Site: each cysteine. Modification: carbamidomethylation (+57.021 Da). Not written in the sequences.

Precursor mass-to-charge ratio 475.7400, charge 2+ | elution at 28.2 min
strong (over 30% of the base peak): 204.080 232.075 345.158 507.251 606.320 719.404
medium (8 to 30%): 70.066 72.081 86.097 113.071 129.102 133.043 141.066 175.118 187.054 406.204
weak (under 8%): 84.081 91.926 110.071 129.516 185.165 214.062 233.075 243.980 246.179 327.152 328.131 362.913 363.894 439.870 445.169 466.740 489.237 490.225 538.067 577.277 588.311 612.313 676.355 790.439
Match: CALVTGSSR
Probability correct: 0.99
Competing matches: none in contention
Modified residues: only the fixed ones
Chemical formula: C37H67N13O14S
Monoisotopic mass: 949.4651 Da
Bonds covered: 6 of 8
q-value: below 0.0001
Measured neutral mass: 949.465 Da
Order not fixed by the main ion series: G6-S8
Annotated peaks: 72.081 V immonium | 86.097 L/I immonium | 133.043 a1 | 175.118 y1 | 204.080 a2 | 214.062 b2-H2O | 232.075 b2 | 233.075 b2 iso1 | 345.158 b3 | 406.204 y4 | 489.237 y5-H2O | 490.225 y5-NH3 | 507.251 y5 | 588.311 y6-H2O | 606.320 y6 | 719.404 y7 | 790.439 y8

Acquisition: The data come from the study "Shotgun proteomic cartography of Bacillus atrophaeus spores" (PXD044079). The sample comes from Bacillus atrophaeus ATCC 9372. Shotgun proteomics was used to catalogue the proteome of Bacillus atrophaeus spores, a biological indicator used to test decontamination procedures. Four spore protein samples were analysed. Conditions of this sample: strain: ATCC 9372; material: spores; extract: SDS-PAGE single band, trypsin digest. The enzyme used for digestion was trypsin. Data acquired on Q Exactive HF.